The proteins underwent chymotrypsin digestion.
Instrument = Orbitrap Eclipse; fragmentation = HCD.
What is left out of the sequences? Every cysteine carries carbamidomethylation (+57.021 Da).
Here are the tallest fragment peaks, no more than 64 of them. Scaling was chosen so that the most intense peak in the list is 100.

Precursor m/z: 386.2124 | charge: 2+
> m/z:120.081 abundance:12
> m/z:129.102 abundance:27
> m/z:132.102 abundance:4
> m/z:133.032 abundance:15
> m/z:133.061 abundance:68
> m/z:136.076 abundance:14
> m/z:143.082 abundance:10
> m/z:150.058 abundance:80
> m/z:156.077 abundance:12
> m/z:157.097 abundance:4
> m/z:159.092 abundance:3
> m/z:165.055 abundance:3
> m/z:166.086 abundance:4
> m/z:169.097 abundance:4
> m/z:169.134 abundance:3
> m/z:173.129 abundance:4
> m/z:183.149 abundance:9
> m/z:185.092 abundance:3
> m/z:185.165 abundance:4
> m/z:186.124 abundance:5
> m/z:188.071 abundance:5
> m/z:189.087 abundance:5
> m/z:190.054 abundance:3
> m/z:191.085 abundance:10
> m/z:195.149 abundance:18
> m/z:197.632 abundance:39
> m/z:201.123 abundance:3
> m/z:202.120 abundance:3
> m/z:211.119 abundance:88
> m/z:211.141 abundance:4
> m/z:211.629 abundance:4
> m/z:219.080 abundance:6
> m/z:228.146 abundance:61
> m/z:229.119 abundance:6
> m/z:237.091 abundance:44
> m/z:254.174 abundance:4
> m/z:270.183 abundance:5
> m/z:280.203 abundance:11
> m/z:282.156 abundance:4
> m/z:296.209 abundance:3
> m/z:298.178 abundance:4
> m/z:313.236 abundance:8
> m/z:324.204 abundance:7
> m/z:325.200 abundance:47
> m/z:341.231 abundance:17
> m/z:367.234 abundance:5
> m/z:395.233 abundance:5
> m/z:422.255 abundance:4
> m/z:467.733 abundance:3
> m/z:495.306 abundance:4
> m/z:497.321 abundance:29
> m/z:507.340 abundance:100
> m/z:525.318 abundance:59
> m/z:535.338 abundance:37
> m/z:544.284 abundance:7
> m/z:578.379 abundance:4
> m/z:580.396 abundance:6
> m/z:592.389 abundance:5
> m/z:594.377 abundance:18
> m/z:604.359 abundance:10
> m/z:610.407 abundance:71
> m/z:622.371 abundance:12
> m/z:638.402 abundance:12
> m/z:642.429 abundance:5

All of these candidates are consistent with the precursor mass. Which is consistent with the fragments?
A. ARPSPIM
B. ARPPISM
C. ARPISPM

B. b and y ions matched in the spectrum: 5 for A, 9 for B and 6 for C.

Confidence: 99%
Fragment ions:
- a5, 507.34
- b2-NH3, 211.12
- y1, 150.06
- b2, 228.15
- b3, 325.20
- y2, 237.09
- b5, 535.34
- a6, 594.38
- b6, 622.37
- b6-H2O, 604.36
- y5, 544.28
- y2-H2O, 219.08
- internal-PPIS, 395.23
- b4, 422.26
- internal-PIS, 298.18
- b4 2+, 211.63